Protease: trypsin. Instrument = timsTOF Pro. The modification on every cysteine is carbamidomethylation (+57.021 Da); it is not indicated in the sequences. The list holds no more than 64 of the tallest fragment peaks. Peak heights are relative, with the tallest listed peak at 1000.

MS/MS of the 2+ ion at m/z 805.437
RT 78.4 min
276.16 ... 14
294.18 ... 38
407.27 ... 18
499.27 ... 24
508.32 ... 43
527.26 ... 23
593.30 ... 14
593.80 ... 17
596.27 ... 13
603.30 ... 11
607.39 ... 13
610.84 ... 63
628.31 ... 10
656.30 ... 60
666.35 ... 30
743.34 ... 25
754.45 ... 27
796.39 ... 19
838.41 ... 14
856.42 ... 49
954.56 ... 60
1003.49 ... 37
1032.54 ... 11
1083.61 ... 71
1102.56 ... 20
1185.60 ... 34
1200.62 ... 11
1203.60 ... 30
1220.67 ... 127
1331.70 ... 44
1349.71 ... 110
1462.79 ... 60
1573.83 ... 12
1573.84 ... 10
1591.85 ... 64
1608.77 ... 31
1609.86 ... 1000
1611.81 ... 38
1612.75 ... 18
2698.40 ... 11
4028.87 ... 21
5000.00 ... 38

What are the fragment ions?
| m/z | ion |
|---|---|
| 294.18 | y2 +FK |
| 407.27 | y3 +I |
| 508.32 | y4 +T |
| 607.39 | y5 +V |
| 754.45 | y6 +F |
| 954.56 | y8 +SI |
| 1083.61 | y9 +E |
| 1220.67 | y10 +H |
| 610.84 | y10++ |
| 1349.71 | y11 +E |
| 1462.79 | y12 +L |
| 527.26 | b4 |
| 656.30 | b5 +E |
| 743.34 | b6 +S |
| 856.42 | b7 +I |
| 1003.49 | b8 +F |
| 1102.56 | b9 +V |
| 1203.60 | b10 +T |
| 1331.70 | y11-H2O |
| 666.35 | y11-H2O++ |
| 838.41 | b7-H2O |
| 1185.60 | b10-H2O |
| 593.30 | b10-H2O++ |
| 499.27 | a4 |
| 628.31 | a5 |
| 1609.86 | parent |
| 593.80 | b10-H2O++ isotope |

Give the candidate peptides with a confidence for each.
- FLEHESIFVTIFK (confidence 0.99)

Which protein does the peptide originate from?
Polypeptide N-acetylgalactosaminyltransferase (EDS130_LOCUS38933, A0A815P1M5, Adineta ricciae), residues 442 to 454; the same sequence is also encoded elsewhere (other genes: 5).

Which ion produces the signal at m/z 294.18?
The peak at m/z 294.18 is assigned to y2, which represents the last 2 residues (FK), charge 1+.